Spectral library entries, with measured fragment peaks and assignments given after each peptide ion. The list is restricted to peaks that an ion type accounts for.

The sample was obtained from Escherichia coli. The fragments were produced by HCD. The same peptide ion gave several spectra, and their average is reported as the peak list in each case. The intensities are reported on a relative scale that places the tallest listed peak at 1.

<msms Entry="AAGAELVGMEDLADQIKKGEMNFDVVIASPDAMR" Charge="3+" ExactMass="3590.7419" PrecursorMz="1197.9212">
<mz_array>258.110 271.141 329.147 371.194 372.191 377.198 382.173 400.184 485.275 495.258 513.268 584.343 589.279 594.328 612.338 669.360 676.311 747.349 800.401 860.437 940.461 959.504 1004.508 1058.572 1116.568 1125.082 1150.572 1173.599 1182.594 1192.259 1218.115 1267.615 1274.657 1320.670 1332.169 1388.179 1396.698 1434.711 1462.211 1481.723 1482.216 1531.752 1540.256 1565.754 1596.796 1661.312 1751.820 1879.920 2008.007</mz_array>
<intensity_array>0.20 0.30 0.22 0.22 0.16 0.59 0.20 0.60 0.43 0.17 1.00 0.24 0.36 0.12 0.55 0.17 0.48 0.69 0.12 0.73 0.18 0.64 0.23 0.61 0.20 0.28 0.12 0.40 0.19 0.14 0.21 0.15 0.34 0.24 0.26 0.13 0.35 0.24 0.29 0.14 0.29 0.16 0.86 0.24 0.36 0.17 0.56 0.24 0.16</intensity_array>
<ion>"internal GAE" "b4" "internal AGAE" "internal GAEL" "a5" "y3" "b5-H2O" "b5" "a6" "b6-H2O" "b6" "a7" "y5" "b7-H2O" "b7" "b8" "y6" "y7" "b9" "y8" "y17(2+)" "y9" "y18(2+)" "y10" "y20-NH3(2+)" "y20(2+)" "y32(3+)" "y11" "y21(2+)" "p-NH3(3+)" "y22(2+)" "b24(2+)" "y23(2+)" "y12" "y24(2+)" "y25-NH3(2+)" "y25(2+)" "y13" "y26(2+)" "y27-H2O(2+)" "y27-NH3(2+)" "y28-NH3(2+)" "y28(2+)" "y14" "y29(2+)" "y30(2+)" "y16" "y17" "y18"</ion>
</msms>
Estimated probability: 0.99

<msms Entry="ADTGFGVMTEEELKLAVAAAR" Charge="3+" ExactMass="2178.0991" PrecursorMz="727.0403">
<mz_array>175.119 187.072 487.302 558.339 671.423 700.892 766.414 844.461 917.993 946.504 988.514</mz_array>
<intensity_array>0.62 0.41 0.34 0.41 0.59 0.37 0.87 1.00 0.33 0.33 0.35</intensity_array>
<ion>"y1" "b2" "y5" "y6" "y7" "y13(2+)" "y14(2+)" "y16(2+)" "y17(2+)" "y18(2+)" "y19-NH3(2+)"</ion>
</msms>
Estimated probability: 0.99

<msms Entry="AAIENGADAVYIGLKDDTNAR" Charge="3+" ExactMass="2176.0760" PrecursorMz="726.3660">
<mz_array>102.055 136.076 143.082 175.120 243.109 256.166 286.143 461.247 576.274 633.328 682.862 683.362 691.305 718.380 775.894 811.415 811.912 819.400 839.927 888.434 896.943 897.447 932.484 952.466 952.958 961.470 989.502 1102.585 1265.650</mz_array>
<intensity_array>0.14 1.00 0.16 0.45 0.26 0.32 0.15 0.32 0.18 0.33 0.16 0.17 0.25 0.46 0.38 0.20 0.22 0.34 0.42 0.21 0.53 0.66 0.23 0.22 0.30 0.55 0.98 0.44 0.67</intensity_array>
<ion>"imm E" "imm Y" "b2" "y1" "internal NGA" "b3" "internal DAV" "y4" "y5" "y11(2+)" "y12(2+)" "y12(2+) iso1" "y6" "y13(2+)" "y14(2+)" "y15(2+)" "y15(2+) iso1" "y7" "y16(2+)" "y17-NH3(2+)" "y17(2+)" "y17(2+) iso1" "y8" "y18-H2O(2+)" "y18-NH3(2+)" "y18(2+)" "y9" "y10" "y11"</ion>
</msms>
Estimated probability: 0.99

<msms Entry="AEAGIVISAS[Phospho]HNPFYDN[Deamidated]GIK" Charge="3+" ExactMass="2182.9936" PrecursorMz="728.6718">
<mz_array>171.113 173.092 201.087 201.123 242.150 258.109 260.197 270.181 272.124 317.219 329.146 341.219 371.193 414.235 432.246 442.230 547.272 637.795 710.337 716.828 773.372 822.354 822.908 871.893 907.960 936.440 943.480 954.457 1068.500 1205.560 1345.614 1432.650</mz_array>
<intensity_array>0.12 0.91 1.00 0.06 0.33 0.09 0.09 0.13 0.20 0.39 0.29 0.20 0.06 0.25 0.43 0.08 0.14 0.08 0.17 0.25 0.26 0.06 0.28 0.07 0.07 0.08 0.17 0.54 0.17 0.07 0.05 0.13</intensity_array>
<ion>"internal GI" "a2" "b2" "internal IS" "internal AGI" "internal EAG" "y2" "internal GIV" "b3" "y3" "b4" "internal AGIV" "internal EAGI" "y4-H2O" "y4" "b5" "y5" "y11-H3PO4(2+)" "y6" "y13-H3PO4(2+)" "y14-H3PO4(2+)" "y14(2+)" "y15-H3PO4(2+)" "y15(2+)" "y17-H3PO4(2+)" "y8-H2O" "y18-H3PO4(2+)" "y8" "y9" "y10" "y12-H3PO4" "y13-H3PO4"</ion>
</msms>
Estimated probability: 0.85
Not ruled out: AEAGIVIS[Phospho]ASHNPFYDN[Deamidated]GIK (prob. 0.15)

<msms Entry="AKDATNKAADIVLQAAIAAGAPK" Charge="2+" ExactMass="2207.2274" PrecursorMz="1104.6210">
<mz_array>226.120 226.157 244.167 315.206 372.227 386.207 443.265 469.245 487.256 514.302 584.274 627.387 698.426 729.394 755.921 769.462 791.439 800.432 847.982 871.469 883.502 897.522 912.027 983.050 986.497 1005.065 1010.606 1095.628 1096.121 1099.583 1109.676 1198.653 1222.761 1311.740 1337.791 1408.827 1439.800 1479.863 1510.842 1581.879 1607.965 1722.009 1837.041 1965.093</mz_array>
<intensity_array>0.09 0.17 1.00 0.17 0.39 0.09 0.36 0.10 0.12 0.49 0.10 0.17 0.18 0.53 0.16 0.26 0.33 0.36 0.16 0.28 0.14 0.25 0.10 0.25 0.42 0.18 0.40 0.34 0.68 0.32 0.40 0.31 0.41 0.22 0.36 0.57 0.17 0.75 0.14 0.15 0.18 0.18 0.15 0.31</intensity_array>
<ion>"internal GAP" "y2-H2O" "y2" "y3" "y4" "b4" "y5" "b5-H2O" "b5" "y6" "b6-NH3" "y7" "y8" "b7" "b15(2+)" "y9" "b16(2+)" "b8" "b17(2+)" "b9" "b18(2+)" "y10" "y19(2+)" "b21(2+)" "b10" "y21(2+)" "y11" "p-H2O(2+)" "p-NH3(2+)" "b11" "y12" "b12" "y13" "b13" "y14" "y15" "b14" "y16" "b15" "b16" "y17" "y18" "b19" "b21"</ion>
</msms>
Estimated probability: 0.99